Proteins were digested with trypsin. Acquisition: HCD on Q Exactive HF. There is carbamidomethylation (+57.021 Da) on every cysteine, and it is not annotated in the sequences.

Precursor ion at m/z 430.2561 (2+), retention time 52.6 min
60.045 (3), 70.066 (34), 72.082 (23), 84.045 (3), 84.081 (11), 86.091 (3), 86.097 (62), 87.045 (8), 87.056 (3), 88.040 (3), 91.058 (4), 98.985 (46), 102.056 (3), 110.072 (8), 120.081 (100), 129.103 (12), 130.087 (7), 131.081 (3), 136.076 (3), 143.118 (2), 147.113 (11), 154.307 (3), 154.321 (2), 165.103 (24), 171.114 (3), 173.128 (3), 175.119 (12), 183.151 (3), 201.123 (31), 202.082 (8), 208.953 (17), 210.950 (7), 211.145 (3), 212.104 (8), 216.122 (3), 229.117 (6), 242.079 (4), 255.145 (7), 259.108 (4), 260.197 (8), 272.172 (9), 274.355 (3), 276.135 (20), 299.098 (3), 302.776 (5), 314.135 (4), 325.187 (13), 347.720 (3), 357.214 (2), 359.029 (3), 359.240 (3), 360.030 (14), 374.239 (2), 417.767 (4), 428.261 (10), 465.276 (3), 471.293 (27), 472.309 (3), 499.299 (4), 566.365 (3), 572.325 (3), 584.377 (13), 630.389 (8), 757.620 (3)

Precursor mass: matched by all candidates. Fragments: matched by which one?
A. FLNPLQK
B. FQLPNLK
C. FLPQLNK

Pick B, FQLPNLK.

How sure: firm
Peaks accounted for:
70.07  P immonium
84.05  Q-NH3 immonium
84.08  K-NH3 immonium
86.10  L/I immonium
87.06  N immonium
120.08  F immonium
129.10  y1-H2O
130.09  y1-NH3
147.11  y1
183.15  internal-LP-CO
211.15  internal-LP
212.10  internal-PN
259.11  b2-NH3
260.20  y2
276.14  b2
325.19  internal-LPN
357.21  y3-NH3
374.24  y3
471.29  y4
584.38  y5